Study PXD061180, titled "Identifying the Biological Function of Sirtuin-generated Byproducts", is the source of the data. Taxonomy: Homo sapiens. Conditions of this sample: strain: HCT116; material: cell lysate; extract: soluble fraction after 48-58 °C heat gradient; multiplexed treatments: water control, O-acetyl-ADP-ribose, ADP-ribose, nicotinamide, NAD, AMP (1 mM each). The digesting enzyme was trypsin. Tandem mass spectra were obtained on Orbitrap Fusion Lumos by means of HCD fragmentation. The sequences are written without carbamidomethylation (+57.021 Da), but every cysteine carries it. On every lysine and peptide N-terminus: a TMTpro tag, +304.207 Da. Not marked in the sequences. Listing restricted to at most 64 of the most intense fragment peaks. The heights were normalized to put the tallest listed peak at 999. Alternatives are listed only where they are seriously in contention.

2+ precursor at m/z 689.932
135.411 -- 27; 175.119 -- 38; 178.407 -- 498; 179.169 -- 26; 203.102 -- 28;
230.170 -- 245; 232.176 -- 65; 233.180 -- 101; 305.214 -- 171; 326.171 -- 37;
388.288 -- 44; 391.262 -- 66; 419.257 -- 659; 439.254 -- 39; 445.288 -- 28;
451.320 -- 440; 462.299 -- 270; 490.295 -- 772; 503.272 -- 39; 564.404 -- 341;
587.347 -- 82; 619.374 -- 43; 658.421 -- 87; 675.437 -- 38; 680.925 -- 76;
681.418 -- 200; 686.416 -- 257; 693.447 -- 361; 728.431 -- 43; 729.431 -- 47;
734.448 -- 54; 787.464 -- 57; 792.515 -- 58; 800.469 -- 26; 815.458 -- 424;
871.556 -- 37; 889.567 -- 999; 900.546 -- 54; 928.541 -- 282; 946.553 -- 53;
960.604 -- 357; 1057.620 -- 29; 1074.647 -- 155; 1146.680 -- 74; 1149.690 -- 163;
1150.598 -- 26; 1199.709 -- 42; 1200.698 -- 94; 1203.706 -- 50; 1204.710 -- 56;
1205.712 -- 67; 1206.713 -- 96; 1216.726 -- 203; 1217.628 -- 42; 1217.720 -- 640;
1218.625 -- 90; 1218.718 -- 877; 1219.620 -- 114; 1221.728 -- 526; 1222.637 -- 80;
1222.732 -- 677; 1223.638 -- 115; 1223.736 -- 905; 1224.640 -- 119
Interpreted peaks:
  889.567 y5
  490.295 b2
  419.257 b1
  451.320 y1
  815.458 b5
  693.447 y3
  960.604 y6
  564.404 y2
  928.541 b6
  462.299 a2
  686.416 b4
  681.418 prec-NH3++
  305.214 tag ion
  658.421 a4
  587.347 b3
  680.925 prec-H2O++
  391.262 a1
  792.515 y4
  787.464 a5
  900.546 a6
  439.254 internal-PVEL
  675.437 y3-H2O
  326.171 internal-PVE
  871.556 y5-H2O
  445.288 y5++
Potential peptides:
* NAPVELK, very strong
Monoisotopic mass: 1377.8477 Da; Matched intensity: 48%; Backbone bonds with an ion: 6 of 6; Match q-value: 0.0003; Species: Homo sapiens; Stretches of unproven order: none